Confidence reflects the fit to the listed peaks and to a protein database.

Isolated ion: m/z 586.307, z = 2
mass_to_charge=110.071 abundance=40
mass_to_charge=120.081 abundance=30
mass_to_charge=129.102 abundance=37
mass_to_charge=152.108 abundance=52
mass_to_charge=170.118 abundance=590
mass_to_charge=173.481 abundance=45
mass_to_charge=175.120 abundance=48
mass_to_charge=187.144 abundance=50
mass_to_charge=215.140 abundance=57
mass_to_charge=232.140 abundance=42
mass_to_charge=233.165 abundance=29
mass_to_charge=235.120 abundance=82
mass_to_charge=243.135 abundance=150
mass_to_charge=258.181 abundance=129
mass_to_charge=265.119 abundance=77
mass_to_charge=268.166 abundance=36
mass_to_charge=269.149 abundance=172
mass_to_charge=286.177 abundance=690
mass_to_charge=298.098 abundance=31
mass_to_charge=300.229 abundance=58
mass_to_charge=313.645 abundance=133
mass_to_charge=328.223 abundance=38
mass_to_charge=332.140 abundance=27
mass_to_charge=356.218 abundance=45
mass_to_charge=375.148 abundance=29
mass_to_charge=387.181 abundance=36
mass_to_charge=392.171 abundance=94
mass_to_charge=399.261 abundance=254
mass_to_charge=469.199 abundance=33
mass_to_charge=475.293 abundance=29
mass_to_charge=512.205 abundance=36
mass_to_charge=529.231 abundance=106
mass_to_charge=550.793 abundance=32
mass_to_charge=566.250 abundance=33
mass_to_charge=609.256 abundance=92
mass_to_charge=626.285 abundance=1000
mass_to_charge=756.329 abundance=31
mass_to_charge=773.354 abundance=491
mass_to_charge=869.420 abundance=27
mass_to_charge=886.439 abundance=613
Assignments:
626.29 y5
286.18 b2
886.44 y7
773.35 y6
399.26 b3
269.15 b2-NH3
313.65 y5²⁺
258.18 a2
529.23 y4
392.17 y3
609.26 y5-NH3
235.12 int(PH)
265.12 y4²⁺
300.23 int(K(hib)L-CO)
175.12 y1
232.14 y2
110.07 H immonium
328.22 int(K(hib)L)
512.21 y4-NH3
387.18 y6²⁺
268.17 b2-H2O
550.79 y8²⁺
756.33 y6-NH3
298.10 int(HC(cam))
120.08 F immonium
375.15 y3-NH3
475.29 int(K(hib)LF)
869.42 y7-NH3
Call: AK(hib)LFPHC(cam)GR
ID confidence: good, 90%
Could also be: none
Mods: hydroxyisobutyrylation on K2 and carbamidomethylation on C7 | Monoisotopic mass: 1170.5968 Da | Explained intensity: 80% | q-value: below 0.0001 | Measured neutral mass: 1170.599 Da

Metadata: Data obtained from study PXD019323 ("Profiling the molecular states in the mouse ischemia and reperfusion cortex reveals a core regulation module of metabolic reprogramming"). This sample is of Mus musculus origin. Brain tissue lysed in 8 M urea, reduced, alkylated, trypsin digested; lactylpeptides enriched with pan anti-lactyllysine antibody beads; nanoLC (EASY-nLC 1000, 15 cm C18) on Q Exactive Plus, DDA top 12. For digestion, trypsin was used. How were the spectra acquired? On Q Exactive Plus, using HCD.